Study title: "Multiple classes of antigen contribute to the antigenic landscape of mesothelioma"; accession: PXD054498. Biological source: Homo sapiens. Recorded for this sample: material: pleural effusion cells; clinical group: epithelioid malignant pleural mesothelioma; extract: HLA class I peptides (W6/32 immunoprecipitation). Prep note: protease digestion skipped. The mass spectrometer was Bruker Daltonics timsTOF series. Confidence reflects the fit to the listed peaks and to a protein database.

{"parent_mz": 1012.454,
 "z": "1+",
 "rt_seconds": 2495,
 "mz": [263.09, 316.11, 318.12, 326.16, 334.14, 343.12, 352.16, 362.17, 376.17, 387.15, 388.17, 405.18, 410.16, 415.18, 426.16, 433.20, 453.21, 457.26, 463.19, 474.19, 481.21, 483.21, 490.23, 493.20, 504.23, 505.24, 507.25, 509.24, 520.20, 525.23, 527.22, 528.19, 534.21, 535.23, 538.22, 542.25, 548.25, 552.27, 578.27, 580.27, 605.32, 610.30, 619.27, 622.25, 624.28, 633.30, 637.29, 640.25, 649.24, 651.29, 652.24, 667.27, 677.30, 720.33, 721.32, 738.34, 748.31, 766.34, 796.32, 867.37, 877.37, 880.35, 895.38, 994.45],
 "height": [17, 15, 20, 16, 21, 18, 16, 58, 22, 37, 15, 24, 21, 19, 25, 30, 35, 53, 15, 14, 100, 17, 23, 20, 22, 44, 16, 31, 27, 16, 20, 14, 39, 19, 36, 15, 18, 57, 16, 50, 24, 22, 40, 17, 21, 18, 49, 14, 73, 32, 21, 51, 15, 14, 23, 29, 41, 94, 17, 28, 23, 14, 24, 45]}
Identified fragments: 376.17 -> y(3), 504.23 -> y(5), 651.29 -> y(6), 362.17 -> b(3), 509.24 -> b(4), 580.27 -> b(5), 637.29 -> b(6), 766.34 -> b(7), 895.38 -> b(8), 415.18 -> y(4)-H2O, 619.27 -> b(6)-H2O, 877.37 -> b(8)-H2O, 552.27 -> a(5), 738.34 -> a(7), 994.45 -> p-H2O, 316.11 -> GEE internal, 334.14 -> DFA internal, 387.15 -> AGEE internal, 405.18 -> FAGE internal, 410.16 -> FDF internal
Leading candidate: VFDFAGEEV (fairly confident)
PTMs: none; Calculated monoisotopic mass: 1011.4549 Da; Matched intensity: 39%; Taxon: Homo sapiens; Measured neutral mass: 1011.447 Da; Order not shown by the fragments: V1-D3